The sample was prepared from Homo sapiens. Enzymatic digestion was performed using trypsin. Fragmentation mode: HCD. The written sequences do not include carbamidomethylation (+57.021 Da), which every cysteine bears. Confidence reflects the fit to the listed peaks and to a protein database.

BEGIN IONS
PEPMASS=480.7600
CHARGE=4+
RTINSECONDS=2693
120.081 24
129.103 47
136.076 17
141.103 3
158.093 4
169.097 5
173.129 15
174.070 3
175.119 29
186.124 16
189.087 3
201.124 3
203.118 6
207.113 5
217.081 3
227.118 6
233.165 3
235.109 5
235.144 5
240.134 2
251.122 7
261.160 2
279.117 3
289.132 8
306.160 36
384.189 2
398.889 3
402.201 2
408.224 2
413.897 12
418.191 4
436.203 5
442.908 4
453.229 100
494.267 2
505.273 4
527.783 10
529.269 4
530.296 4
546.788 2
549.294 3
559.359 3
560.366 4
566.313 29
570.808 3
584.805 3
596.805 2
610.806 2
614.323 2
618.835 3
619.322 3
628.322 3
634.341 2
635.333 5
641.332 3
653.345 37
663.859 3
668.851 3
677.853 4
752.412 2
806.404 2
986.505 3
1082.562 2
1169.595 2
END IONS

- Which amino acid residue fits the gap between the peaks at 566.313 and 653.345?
  Spacing 87.032 -> serine (S), residue mass 87.032.

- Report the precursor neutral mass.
  Mass (neutral) 1919.011 Da, computed as (m/z − 1.00728) × 4.

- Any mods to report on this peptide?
  No modifications to list.

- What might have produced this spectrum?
  GKSEKEFKAYVSLFMR, probability 90%

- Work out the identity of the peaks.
  y3 at 453.229, y5 at 653.345, y2 at 306.160, y1 at 175.119, y4 at 566.313, imm F at 120.081, imm Y at 136.076, b2 at 186.124, internal-SL-CO at 173.129, y2-NH3 at 289.132, internal-FM-CO at 251.122, y3^2 at 227.118, y3-NH3 at 436.203, b2-NH3 at 169.097, internal-AY-CO at 207.113, internal-AY at 235.109, y5-H2O at 635.333, b5 at 530.296, y1-NH3 at 158.093, b12^2 at 677.853, b12-H2O^2 at 668.851, internal-SL at 201.124, b10^2 at 584.805, internal-SE at 217.081, b6-H2O at 641.332, internal-SE-CO at 189.087, internal-FM at 279.117, internal-LF-CO at 233.165, b11^2 at 634.341, b4 at 402.201, internal-LF at 261.160, y6 at 752.412, b4-H2O at 384.189, b9-H2O^2 at 494.267, b7 at 806.404

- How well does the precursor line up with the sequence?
  Error in ppm: +7.0 (calculated m/z 480.7567).